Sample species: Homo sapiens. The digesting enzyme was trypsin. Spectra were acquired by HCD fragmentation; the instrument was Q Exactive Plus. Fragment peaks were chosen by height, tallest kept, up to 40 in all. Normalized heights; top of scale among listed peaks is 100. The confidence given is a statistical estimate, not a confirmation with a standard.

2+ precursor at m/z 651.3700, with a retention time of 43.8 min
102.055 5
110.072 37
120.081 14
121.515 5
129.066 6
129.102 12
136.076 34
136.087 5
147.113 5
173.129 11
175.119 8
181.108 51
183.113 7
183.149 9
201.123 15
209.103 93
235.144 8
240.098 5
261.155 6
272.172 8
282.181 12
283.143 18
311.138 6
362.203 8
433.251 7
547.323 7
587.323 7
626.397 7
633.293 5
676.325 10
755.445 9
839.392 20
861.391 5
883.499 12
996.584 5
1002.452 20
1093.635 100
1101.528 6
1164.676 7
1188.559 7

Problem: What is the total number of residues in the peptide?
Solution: 12 residues in total.

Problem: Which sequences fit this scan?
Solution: HAPLQEAAVIPR (firm)

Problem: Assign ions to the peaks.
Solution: [(175.119, "y1"), (272.172, "y2"), (626.397, "y6"), (755.445, "y7"), (883.499, "y8"), (996.584, "y9"), (1093.635, "y10"), (547.323, "y10^2+"), (1164.676, "y11"), (209.103, "b2"), (433.251, "y8-H2O^2+"), (181.108, "a2"), (282.181, "int APL"), (102.055, "Imm-E"), (110.072, "Imm-H")]

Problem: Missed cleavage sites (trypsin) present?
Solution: No, none.

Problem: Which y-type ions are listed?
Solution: y1, y2, y6, y7, y8, y9, y10 and y11.

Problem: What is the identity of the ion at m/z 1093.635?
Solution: m/z 1093.635 is identified as y10, representing the last 10 residues (PLQEAAVIPR), charge 1+.

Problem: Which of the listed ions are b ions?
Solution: b2.